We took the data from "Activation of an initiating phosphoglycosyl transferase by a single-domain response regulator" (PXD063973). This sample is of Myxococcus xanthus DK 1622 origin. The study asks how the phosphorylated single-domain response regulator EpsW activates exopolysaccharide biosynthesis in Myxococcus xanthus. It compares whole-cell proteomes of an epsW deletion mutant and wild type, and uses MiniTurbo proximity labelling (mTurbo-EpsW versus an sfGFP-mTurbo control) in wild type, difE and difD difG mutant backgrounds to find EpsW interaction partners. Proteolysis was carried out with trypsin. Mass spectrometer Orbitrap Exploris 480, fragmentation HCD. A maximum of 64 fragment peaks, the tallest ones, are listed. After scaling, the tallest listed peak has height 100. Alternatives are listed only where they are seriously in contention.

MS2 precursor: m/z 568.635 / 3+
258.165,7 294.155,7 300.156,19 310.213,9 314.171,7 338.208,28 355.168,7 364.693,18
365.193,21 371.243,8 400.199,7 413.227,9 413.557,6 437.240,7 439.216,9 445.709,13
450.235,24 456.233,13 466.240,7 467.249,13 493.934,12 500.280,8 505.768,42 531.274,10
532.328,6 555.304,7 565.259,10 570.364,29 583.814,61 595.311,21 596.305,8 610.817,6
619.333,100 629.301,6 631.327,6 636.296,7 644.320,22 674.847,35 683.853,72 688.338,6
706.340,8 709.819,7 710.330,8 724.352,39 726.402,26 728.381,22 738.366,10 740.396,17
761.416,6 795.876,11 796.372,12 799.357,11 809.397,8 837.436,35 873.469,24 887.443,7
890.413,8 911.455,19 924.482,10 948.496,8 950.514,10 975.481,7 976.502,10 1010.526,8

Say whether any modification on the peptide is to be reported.
Yes. The peptide carries the following: cyclisation to pyroglutamate on the N-terminus.

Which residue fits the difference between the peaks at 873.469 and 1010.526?
Taking the difference yields 137.057, in agreement with histidine (H), residue mass 137.059.

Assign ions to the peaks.
726.40 = y6; 873.47 = y7; 437.24 = y7++; 1010.53 = y8; 505.77 = y8++; 555.30 = y9++; 583.81 = y10++; 619.33 = y11++; 683.85 = y12++; 740.40 = y13++; 493.93 = y13+++; 338.21 = b3; 467.25 = b4; 595.31 = b6; 610.82 = y11-NH3++; 674.85 = y12-H2O++; 310.21 = a3; 294.16 = GVH internal; 314.17 = LEA internal; 365.19 = AGVH internal

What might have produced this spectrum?
(-17.03)-QLLEAGVHFGHQTKR
Posterior probability: 99%
Other contenders: none in contention